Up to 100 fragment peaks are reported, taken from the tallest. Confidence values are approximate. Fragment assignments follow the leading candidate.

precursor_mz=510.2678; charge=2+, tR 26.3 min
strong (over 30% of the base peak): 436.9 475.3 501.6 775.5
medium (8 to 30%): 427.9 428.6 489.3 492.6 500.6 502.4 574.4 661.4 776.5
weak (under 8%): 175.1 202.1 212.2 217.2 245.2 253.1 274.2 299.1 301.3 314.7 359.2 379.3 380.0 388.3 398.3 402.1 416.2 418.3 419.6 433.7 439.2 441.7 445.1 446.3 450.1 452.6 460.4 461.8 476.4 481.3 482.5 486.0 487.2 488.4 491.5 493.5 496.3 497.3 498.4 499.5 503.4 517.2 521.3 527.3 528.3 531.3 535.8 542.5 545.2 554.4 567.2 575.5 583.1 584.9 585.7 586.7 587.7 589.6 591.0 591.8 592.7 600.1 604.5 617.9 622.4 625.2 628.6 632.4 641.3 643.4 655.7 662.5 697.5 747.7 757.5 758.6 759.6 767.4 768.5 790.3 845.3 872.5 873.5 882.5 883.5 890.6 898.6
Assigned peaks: [(175.1, "y1 +R"), (274.2, "y2 +V"), (388.3, "y3 +N"), (475.3, "y4 +S"), (574.4, "y5 +V"), (661.4, "y6 +S"), (775.5, "y7 +N"), (872.5, "y8 +P"), (436.9, "y8++"), (245.2, "b2 +FP"), (359.2, "b3 +N"), (446.3, "b4 +S"), (632.4, "b6 +VS"), (643.4, "y6-H2O"), (427.9, "y8-H2O++"), (527.3, "b5-H2O"), (217.2, "a2"), (501.6, "precursor-H2O++"), (476.4, "y4 iso1"), (575.5, "y5 iso1"), (662.5, "y6 iso1"), (776.5, "y7 iso1"), (873.5, "y8 iso1")]
Potential peptides:
1. FPNSVSNVR | 99%
Modified residues: none | Chemical formula: C44H70N14O14 | Calculated mass: 1018.5196 Da | Precursor mass error: +1.4 ppm | Matched intensity: 60% | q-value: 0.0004

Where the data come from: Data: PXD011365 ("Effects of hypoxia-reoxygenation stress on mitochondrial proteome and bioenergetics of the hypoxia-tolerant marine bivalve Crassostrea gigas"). The sample comes from Magallana gigas. Sample details: material: gill mitochondria. Digestion was done with trypsin. The spectra were recorded with CID fragmentation. Fragment masses are of low resolution, good to about 0.5 m/z.